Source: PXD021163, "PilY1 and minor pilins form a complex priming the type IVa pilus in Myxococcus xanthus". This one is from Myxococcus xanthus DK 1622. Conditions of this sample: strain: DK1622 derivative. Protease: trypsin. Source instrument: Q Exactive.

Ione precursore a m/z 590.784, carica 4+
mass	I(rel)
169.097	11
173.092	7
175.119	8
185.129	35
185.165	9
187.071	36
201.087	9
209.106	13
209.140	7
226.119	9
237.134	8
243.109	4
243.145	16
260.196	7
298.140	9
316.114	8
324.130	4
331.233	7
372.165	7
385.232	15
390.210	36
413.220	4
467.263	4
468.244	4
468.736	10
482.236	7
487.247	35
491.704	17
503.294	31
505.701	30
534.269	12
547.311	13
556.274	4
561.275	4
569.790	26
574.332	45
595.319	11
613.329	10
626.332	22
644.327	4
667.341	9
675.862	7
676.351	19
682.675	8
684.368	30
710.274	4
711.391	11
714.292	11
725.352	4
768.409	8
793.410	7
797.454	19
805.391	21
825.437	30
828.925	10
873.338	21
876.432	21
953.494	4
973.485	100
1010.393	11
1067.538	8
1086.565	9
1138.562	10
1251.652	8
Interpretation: DAEDAHAYHVIANQGGHAIGTGR (prob. 0.99)
Matched intensity: 54%; Bond coverage: 16 of 22; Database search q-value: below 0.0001; Order not fixed by the main ion series: D1-A2, D4-A7, G20-G22
Ion assignments:
  175.119 y1
  390.210 y4
  503.294 y5
  574.332 y6
  711.391 y7
  768.409 y8
  825.437 y9
  413.220 y9++
  953.494 y10
  1067.538 y11
  534.269 y11++
  1138.562 y12
  569.790 y12++
  1251.652 y13
  626.332 y13++
  675.862 y14++
  725.352 y21+++
  187.071 b2
  316.114 b3
  710.274 b7
  873.338 b8
  1010.393 b9
  505.701 b9++
  243.145 y5-H2O++
  468.244 y10-H2O++
  468.736 y10-NH3++
  561.275 y12-NH3++
  173.092 int AE-CO
  185.129 int IA
  201.087 int AE
  209.106 int AH
  209.140 int HV-CO
  237.134 int HV
  243.109 int NQ
  324.130 int DAH
  372.165 int HAY